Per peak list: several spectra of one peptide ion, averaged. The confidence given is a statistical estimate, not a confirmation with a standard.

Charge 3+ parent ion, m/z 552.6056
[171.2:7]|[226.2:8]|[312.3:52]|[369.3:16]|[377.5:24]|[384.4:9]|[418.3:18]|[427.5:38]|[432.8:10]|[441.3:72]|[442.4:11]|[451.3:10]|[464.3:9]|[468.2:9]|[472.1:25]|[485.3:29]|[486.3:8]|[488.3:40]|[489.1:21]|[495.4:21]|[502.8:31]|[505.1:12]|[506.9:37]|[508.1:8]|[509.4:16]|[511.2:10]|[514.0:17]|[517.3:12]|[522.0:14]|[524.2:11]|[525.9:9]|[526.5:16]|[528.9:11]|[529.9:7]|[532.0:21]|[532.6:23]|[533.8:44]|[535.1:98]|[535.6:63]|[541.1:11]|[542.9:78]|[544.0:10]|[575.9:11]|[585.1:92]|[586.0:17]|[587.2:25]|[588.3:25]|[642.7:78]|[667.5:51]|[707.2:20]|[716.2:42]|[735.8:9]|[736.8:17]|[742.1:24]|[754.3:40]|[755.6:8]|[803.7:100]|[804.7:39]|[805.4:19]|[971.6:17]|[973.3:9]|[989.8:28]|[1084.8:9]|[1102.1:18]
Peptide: Q(-17.03)DFNVTDVSLLEHR (confident)
Chemical formula: C72H110N20O25
Calculated mass: 1654.7951 Da
Taxon: Rattus norvegicus
Order taken from the database: Q1-N4, T6-D7, H13-R14
Ion assignments: 312.3 = y2; 427.5 = y7^2; 441.3 = y3; 442.4 = y3+i; 488.3 = b4; 495.4 = b9^2; 526.5 = y9-18^2; 535.1 = y9^2; 542.9 = b10-18^2; 585.1 = y10^2; 587.2 = b5; 667.5 = y5; 754.3 = y6

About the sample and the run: Biological source: Rattus norvegicus. Spectra were acquired by CID fragmentation. Fragment m/z values are accurate only to about 0.5.